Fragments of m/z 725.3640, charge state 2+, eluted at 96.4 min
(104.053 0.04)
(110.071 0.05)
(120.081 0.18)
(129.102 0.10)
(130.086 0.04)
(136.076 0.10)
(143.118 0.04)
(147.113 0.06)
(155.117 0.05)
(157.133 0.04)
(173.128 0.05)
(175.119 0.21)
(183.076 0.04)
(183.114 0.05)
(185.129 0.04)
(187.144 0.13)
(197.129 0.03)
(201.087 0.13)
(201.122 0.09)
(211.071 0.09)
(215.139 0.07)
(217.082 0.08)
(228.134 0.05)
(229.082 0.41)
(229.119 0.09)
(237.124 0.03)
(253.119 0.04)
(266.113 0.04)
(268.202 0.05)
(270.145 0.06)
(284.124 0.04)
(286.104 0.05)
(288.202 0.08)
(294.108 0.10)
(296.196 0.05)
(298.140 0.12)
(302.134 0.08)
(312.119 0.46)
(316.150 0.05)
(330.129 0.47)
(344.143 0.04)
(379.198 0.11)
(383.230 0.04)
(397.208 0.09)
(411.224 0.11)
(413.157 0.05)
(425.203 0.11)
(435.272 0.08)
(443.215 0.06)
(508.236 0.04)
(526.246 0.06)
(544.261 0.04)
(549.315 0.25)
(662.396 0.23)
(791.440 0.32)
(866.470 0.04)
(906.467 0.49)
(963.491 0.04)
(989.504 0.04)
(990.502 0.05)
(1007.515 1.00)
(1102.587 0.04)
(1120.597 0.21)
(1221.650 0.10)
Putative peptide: (+42.01)-ADTLTDEINFLR
Confidence: 85%
Modifications: acetylation on the N-terminus | Elemental formula: C63H100N16O23 | Intensity explained: 73% | Bonds covered: 10 of 11 | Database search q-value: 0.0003 | Neutral mass: 1448.713 Da | Order not fixed by the main ion series: A1-D2
What each peak is: 1007.515 -> y8; 906.467 -> y7; 330.129 -> b3; 312.119 -> b3-H2O; 229.082 -> b2; 791.440 -> y6; 549.315 -> y4; 662.396 -> y5; 1120.597 -> y9; 175.119 -> y1; 120.081 -> F immonium; 201.087 -> a2; 187.144 -> internal TL-CO; 425.203 -> b4-H2O; 1221.650 -> y10; 211.071 -> b2-H2O; 435.272 -> y3; 217.082 -> internal DT; 302.134 -> a3; 288.202 -> y2; 215.139 -> internal TL; 526.246 -> b5-H2O; 443.215 -> b4; 228.134 -> internal IN; 990.502 -> y8-H2O iso1; 989.504 -> y8-H2O; 544.261 -> b5; 1102.587 -> y9-H2O; 197.129 -> internal TL-H2O

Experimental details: organism=Homo sapiens. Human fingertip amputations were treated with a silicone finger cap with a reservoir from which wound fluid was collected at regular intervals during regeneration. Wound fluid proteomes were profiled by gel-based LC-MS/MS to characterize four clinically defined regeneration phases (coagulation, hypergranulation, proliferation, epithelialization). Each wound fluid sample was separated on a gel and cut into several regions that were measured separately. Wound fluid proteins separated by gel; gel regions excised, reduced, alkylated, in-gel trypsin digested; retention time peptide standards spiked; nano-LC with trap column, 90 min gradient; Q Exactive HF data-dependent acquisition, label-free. Conditions of this sample: material: wound fluid; clinical group: fingertip amputation wound; treatment: silicone finger cap. Digestion of the proteins employed trypsin. Note that the instrument was Q Exactive HF.